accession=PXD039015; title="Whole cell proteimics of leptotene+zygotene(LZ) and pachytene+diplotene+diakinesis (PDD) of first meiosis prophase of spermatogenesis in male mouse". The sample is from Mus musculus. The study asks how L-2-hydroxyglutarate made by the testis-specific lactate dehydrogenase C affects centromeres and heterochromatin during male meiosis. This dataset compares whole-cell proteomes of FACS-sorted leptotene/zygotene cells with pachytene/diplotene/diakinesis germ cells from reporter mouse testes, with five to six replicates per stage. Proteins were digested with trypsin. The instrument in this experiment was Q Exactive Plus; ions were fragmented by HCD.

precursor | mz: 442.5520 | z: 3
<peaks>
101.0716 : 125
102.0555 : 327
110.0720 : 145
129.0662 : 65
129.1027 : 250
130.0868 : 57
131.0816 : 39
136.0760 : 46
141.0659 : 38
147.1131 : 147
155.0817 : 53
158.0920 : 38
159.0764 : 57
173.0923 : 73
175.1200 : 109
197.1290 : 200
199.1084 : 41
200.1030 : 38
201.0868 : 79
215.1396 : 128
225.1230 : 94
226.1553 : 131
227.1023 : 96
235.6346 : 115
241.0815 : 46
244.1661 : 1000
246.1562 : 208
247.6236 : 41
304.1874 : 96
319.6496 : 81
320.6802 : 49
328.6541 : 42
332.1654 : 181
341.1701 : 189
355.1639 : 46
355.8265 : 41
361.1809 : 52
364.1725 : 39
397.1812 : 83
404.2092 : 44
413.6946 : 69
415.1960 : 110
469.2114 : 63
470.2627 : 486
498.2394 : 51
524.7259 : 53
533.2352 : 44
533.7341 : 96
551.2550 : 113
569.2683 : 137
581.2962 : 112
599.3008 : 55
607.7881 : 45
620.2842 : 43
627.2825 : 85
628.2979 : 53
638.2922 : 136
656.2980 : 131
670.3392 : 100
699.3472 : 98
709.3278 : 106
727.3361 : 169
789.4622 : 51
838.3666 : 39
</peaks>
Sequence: EREPGSAEPEPK
Chance of being right: 99%
Calculated mass: 1324.6259 Da
Taxon: Mus musculus
Measured neutral mass: 1324.634 Da
Residues whose order the peaks leave open: E1-E3, P4-G5, P9-E10
Fragment ions: 102.0555 (a1), 129.1027 (y1-H2O), 130.0868 (y1-NH3), 131.0816 (int(SA-CO)), 141.0659 (int(SA-H2O)), 147.1131 (y1), 155.0817 (int(PG)), 159.0764 (int(SA)), 173.0923 (int(AE-CO)), 199.1084 (int(EP-CO)), 201.0868 (int(AE)), 226.1553 (y2-H2O), 227.1023 (int(EP)), 235.6346 (y4++), 244.1661 (y2), 247.6236 (b4-H2O++), 319.6496 (b6-H2O++), 328.6541 (b6++), 355.1639 (b7-H2O++), 364.1725 (b7++), 397.1812 (b3-H2O), 415.1960 (b3), 470.2627 (y4), 533.2352 (b10-NH3++), 551.2550 (b5-H2O), 569.2683 (b5), 581.2962 (y5-H2O), 599.3008 (y5), 638.2922 (b6-H2O), 656.2980 (b6), 670.3392 (y6), 699.3472 (a7), 709.3278 (b7-H2O), 727.3361 (b7), 838.3666 (b8-H2O)